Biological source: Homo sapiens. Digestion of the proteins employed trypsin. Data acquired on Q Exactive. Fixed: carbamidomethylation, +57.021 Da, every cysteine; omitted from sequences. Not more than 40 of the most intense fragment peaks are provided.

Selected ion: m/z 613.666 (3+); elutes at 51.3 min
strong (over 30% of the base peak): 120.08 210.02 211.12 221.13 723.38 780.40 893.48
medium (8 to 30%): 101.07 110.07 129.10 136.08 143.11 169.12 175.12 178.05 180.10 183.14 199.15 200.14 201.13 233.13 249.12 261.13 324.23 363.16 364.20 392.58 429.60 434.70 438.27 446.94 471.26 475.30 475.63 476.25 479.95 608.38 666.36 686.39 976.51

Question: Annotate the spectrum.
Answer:
ion	m/z
y8	780.40
a2	221.13
y9	893.48
immonium F	120.08
y7	723.38
b2	249.12
y1	175.12
int NLPL	438.27
b3	363.16
immonium Y	136.08
int LM[+15.9949]	261.13
int LPL	324.23
int PLLM[+15.9949]	471.26
b6	686.39
y6	666.36
y10-CH4SO	976.51
int LM[+15.9949]-CO	233.13
b4	476.25

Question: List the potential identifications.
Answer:
  TFNLPLLM[+15.9949]LGGGGYTIR (confidence 99%)

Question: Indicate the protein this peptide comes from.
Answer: Histone deacetylase 2 (HDAC2, Q92769), residues 291 to 307.

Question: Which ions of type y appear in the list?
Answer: y1, y6, y7, y8 and y9.

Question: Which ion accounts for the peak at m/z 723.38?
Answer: What appears at m/z 723.38 is y7, namely the last 7 residues (GGGYTIR), charge 1+.